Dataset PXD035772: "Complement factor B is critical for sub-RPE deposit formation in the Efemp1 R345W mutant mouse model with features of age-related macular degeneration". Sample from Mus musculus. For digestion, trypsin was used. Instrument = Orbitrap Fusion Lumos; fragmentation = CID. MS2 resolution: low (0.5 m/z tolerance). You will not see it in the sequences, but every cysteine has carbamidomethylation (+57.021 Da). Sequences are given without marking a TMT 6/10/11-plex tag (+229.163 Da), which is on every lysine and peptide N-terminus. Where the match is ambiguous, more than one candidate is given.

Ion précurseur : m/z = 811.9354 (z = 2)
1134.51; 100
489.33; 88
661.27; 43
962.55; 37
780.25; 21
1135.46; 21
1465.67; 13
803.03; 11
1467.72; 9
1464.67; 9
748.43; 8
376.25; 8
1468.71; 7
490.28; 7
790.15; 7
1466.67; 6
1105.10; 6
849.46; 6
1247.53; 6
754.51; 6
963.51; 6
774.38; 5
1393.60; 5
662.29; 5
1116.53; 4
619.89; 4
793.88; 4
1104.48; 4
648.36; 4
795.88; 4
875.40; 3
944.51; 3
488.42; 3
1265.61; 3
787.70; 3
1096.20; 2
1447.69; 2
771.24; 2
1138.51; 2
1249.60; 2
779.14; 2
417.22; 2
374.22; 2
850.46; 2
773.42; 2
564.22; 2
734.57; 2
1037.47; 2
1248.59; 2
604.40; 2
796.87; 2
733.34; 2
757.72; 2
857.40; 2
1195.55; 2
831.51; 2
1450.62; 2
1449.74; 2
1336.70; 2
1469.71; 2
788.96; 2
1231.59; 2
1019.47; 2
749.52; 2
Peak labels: 376.25: y1 +K; 489.33: y2 +L; 604.40: y3 +D; 748.43: y5 +SG; 849.46: y6 +T; 962.55: y7 +L; 1249.60: y10 +DGD; 374.22: b2 +GS; 661.27: b5 +DGD; 774.38: b6 +L; 875.40: b7 +T; 1019.47: b9 +SG; 1247.53: b11 +DL; 1231.59: y10-H2O; 857.40: b7-H2O; 1134.51: y9 or b10; 803.03: p-H2O++; 490.28: y2 isotope; 662.29: b5 isotope; 749.52: y5 isotope; 850.46: y6 isotope; 963.51: y7 isotope; 1248.59: b11 isotope
Interpretation: GSDGDLTSGDLK (prob. 99%)
Molecular formula: C62[13C]8H117N15[15N]2O26; Mass error: -0.1 ppm; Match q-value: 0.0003; Protein match: Retinitis pigmentosa 1-like 1 protein (Rp1l1, Q8CGM2); Taxon: Mus musculus